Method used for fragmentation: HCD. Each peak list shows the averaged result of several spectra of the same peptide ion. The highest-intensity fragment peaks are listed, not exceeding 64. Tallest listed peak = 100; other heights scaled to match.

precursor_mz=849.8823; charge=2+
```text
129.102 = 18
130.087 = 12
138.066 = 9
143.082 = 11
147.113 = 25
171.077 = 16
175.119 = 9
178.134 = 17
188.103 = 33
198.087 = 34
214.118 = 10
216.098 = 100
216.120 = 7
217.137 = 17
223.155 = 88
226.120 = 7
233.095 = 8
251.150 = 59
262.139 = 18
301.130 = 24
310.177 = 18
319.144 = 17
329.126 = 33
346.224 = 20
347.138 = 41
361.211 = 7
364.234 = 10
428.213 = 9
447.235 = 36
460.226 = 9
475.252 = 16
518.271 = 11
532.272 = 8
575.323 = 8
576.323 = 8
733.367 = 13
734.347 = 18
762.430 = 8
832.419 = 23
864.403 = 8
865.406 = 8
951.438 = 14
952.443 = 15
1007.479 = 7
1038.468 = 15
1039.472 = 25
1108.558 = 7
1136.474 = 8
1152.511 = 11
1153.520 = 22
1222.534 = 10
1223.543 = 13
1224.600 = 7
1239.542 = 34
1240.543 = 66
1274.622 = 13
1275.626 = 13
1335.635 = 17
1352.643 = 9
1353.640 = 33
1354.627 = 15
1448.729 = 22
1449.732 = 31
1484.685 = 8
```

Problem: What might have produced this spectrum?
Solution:
#1 NTMLSNSSMNTAHYK, 99%

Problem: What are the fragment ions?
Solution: 129.102 is y1-H2O, 130.087 is y1-NH3, 147.113 is y1, 188.103 is a2, 198.087 is b2-H2O, 216.098 is b2, 310.177 is y2, 319.144 is a3, 329.126 is b3-H2O, 347.138 is b3, 447.235 is y3, 460.226 is b4, 518.271 is y4, 733.367 is y6, 864.403 is y7, 865.406 is y7 M+1, 951.438 is y8, 952.443 is y8 M+1, 1038.468 is y9, 1152.511 is y10, 1239.542 is y11

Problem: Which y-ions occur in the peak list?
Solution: y1, y2, y3, y4, y6, y7, y8, y9, y10 and y11.

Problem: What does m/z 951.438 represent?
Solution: Identity of m/z 951.438: y8 - the last 8 residues (SMNTAHYK), charge 1+.

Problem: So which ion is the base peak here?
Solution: m/z 216.098 is labelled b2, which refers to the first 2 residues (NT), charge 1+.

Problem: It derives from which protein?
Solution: Periplasmic oligopeptide-binding protein OppA (oppA, P23843), residues 454 to 468.